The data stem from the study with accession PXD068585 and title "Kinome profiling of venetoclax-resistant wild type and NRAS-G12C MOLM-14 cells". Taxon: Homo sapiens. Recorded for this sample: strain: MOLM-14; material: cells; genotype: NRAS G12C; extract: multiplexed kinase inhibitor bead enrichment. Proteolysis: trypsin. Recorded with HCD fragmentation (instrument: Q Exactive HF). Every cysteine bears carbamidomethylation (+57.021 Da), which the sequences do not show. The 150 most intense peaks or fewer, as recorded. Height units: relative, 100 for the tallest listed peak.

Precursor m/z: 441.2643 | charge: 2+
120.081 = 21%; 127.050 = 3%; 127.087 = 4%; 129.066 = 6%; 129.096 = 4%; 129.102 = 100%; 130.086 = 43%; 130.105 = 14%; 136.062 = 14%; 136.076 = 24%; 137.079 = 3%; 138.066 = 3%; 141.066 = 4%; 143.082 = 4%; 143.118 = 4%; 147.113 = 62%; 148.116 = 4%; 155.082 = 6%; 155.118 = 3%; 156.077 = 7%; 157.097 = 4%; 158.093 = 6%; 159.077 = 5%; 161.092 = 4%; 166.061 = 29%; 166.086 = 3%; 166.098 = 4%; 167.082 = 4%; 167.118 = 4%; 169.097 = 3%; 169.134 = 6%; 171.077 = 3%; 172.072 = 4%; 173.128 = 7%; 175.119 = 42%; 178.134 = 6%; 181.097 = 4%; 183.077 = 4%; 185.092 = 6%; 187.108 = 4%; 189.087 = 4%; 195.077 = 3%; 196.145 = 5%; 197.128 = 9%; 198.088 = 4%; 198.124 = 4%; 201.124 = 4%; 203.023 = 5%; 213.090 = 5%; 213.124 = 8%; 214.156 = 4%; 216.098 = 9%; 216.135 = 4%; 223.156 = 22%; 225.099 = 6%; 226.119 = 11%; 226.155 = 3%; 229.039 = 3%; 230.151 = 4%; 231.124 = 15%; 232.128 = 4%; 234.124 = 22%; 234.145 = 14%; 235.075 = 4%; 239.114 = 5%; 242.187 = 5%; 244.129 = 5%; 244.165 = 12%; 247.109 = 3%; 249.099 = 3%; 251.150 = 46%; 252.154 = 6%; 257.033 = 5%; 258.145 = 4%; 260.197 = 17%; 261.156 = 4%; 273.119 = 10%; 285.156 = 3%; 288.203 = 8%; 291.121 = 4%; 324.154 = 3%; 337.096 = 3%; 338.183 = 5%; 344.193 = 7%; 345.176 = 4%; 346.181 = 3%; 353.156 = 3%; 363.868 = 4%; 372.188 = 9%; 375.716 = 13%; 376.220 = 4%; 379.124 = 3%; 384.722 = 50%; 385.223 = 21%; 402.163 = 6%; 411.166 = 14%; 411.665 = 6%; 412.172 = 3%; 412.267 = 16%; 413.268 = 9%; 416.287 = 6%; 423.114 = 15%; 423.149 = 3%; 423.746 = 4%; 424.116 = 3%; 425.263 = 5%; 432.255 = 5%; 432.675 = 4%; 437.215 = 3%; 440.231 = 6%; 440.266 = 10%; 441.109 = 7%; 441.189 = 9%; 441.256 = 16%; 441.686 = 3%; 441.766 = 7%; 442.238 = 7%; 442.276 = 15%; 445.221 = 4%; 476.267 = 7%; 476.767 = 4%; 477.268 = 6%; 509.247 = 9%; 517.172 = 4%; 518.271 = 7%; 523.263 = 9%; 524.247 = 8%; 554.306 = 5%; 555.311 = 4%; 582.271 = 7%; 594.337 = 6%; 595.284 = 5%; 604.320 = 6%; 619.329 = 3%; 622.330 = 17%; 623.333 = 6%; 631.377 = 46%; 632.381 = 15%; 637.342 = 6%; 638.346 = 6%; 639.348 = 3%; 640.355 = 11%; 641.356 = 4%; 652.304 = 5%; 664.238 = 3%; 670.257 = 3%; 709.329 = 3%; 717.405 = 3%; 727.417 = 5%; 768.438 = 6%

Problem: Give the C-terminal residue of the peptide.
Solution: Lysine, written K.

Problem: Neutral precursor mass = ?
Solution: Multiplying (m/z − 1.00728) by 2 gives a neutral mass of 880.514 Da.

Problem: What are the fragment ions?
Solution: y1-H2O (129.102), y1 (147.113), y7²⁺ (384.722), y6 (631.377), b2 (251.150), y1-NH3 (130.086), a2 (223.156), y7²⁺+i (385.223), y2 (260.197), b6 (622.330), y6+i (632.381), y1-H2O+i (130.105), y7-H2O²⁺ (375.716), int(SQG) (273.119), int(SQGV) (372.188), b5 (523.263), b2+i (252.154), b6+i (623.333), y7 (768.438), y4 (416.287), a6 (594.337), b6-H2O (604.320), prec-H2O²⁺ (432.255), y2-H2O (242.187), b3 (338.183), y1+i (148.116), y7-H2O²⁺+i (376.220), int(QGV) (285.156), b7-H2O (717.405), int(HSQ) (353.156)

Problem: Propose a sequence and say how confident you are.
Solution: LHSQGVLK [0.99]

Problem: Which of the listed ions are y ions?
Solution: y1, y2, y4, y6 and y7.

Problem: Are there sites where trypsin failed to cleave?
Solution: No, none.

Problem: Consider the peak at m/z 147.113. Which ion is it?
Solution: That peak, m/z 147.113, is y1: the last residue (K), charge 1+.